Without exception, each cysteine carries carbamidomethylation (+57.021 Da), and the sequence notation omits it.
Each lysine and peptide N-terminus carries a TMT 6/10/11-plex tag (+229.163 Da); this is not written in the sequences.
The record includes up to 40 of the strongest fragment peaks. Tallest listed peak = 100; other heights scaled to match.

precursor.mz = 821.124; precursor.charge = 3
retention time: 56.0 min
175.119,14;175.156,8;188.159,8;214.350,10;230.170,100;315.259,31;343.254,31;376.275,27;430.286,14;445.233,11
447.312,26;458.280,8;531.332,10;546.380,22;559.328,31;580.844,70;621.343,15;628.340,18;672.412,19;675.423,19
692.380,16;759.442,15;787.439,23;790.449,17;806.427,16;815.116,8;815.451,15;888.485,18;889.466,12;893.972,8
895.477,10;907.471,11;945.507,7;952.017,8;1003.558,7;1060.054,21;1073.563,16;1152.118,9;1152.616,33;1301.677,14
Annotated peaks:
376.275: y1
447.312: y2
546.380: y3
675.423: y4
790.449: y5
580.844: y8++
787.439: y12++
895.477: y14++
952.017: y15++
1060.054: y17++
343.254: b1
430.286: b2
559.328: b3
672.412: b4
759.442: b5
888.485: b6
945.507: b7
1073.563: b8
1301.677: b10
893.972: b14++
315.259: a1
531.332: a3
815.116: parent-H2O+++
815.451: parent-NH3+++
230.170: intact tag
Assignment: ISELSEGQIDTLRDEVAK (prob. 99%)
Explained intensity: 75%
Bonds covered: 14 of 17
Looks chimeric with: DLYANTVLSGGTTM(ox)YPGIADR (3+), giving y1 175.119, b2 458.280, b3 621.343, y6 628.340, b4 692.380, b5 806.427, b6 907.471

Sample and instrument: The proteins were cleaved with trypsin.